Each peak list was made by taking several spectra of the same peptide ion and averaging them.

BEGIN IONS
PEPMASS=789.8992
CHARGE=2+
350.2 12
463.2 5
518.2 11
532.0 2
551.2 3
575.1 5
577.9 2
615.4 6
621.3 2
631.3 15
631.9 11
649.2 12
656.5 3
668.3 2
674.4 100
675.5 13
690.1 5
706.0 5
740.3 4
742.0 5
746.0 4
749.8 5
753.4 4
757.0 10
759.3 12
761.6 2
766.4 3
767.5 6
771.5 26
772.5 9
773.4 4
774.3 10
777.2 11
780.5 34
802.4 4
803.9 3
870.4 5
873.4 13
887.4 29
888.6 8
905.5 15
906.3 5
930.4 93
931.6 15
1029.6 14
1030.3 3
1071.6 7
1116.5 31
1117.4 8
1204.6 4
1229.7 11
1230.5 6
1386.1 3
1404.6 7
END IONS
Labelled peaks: y_6 (674.4), y_7 (802.4), y_8 (873.4), y_9 (930.4), y_10 (1029.6), y_11 (1116.5), y_12 (1229.7), y_12^2 (615.4), b_2 (350.2), b_3 (463.2), b_5 (649.2), b_7 (777.2), b_8 (905.5), b_11 (1204.6), b_13 (1404.6), b_5-18 (631.3), b_7-18 (759.3), b_8-18 (887.4), b_10-18 (1071.6), a_5 (621.3), parent-18^2 (780.5), y_6 13C (675.5), b_8-18 13C (888.6), y_9 13C (931.6), y_11 13C (1117.4), y_12 13C (1230.5)
Rank 1: YWISVGAQPSDTVR
Probability correct: 99%
Explained intensity: 76%
Species: Schizosaccharomyces pombe
Order not shown by the fragments: Y1-W2, P9-D11, T12-V13

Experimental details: Origin (species): Schizosaccharomyces pombe. Fragment ions were generated by CID. MS2 resolution: low (0.5 m/z tolerance).